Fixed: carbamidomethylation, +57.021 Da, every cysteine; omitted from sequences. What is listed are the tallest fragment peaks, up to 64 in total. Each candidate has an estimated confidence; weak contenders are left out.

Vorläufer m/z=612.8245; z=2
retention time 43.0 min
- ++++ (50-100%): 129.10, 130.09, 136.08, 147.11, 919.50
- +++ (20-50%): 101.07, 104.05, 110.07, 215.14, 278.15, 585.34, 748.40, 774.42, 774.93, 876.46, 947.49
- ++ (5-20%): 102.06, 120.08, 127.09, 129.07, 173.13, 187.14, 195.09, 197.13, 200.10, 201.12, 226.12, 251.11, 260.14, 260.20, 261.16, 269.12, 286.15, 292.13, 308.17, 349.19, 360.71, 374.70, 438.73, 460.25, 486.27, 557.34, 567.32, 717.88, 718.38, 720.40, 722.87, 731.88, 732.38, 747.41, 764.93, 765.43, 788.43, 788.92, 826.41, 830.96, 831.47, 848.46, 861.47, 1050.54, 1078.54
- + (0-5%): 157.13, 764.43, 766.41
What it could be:
* ERLSVYQAMK [secure, 99%]
Modifications: none | Chemical formula: C53H89N15O16S | Precursor error: +1.0 ppm | Share of listed intensity explained: 71% | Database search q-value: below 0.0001 | Protein: Plectin (Plec, Q9QXS1) | Measured neutral mass: 1223.634 Da | Residues whose order the peaks leave open: E1-R2
Marked peaks: {"Imm-Q": 101.07, "a1": 102.06, "Imm-M": 104.05, "y1-H2O": 129.10, "y1-NH3": 130.09, "Imm-Y": 136.08, "y1": 147.11, "int(LS-CO)": 173.13, "int(QA)": 200.10, "int(LS)": 201.12, "y2-H2O": 260.14, "b2-NH3": 269.12, "y2": 278.15, "b2": 286.15, "int(YQ)": 292.13, "y3": 349.19, "b6²⁺": 374.70, "b7²⁺": 438.73, "b4": 486.27, "a5": 557.34, "b5-H2O": 567.32, "b5": 585.34, "a6": 720.40, "b6": 748.40, "y7": 826.41, "a7": 848.46, "b7": 876.46, "a8": 919.50, "b8": 947.49, "a9": 1050.54, "b9": 1078.54}

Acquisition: Organism(s): Mus musculus. Epithelial cells were lysed in boiling SDS buffer, digested with LysC by FASP and fractionated by SAX into pH fractions. Mucus samples were prepared by FASP with guanidinium chloride. Analysis was by nanoLC-MS/MS on a Q Exactive. Experimental condition: fraction: SAX fraction pH 11. Fragmentation mode: HCD.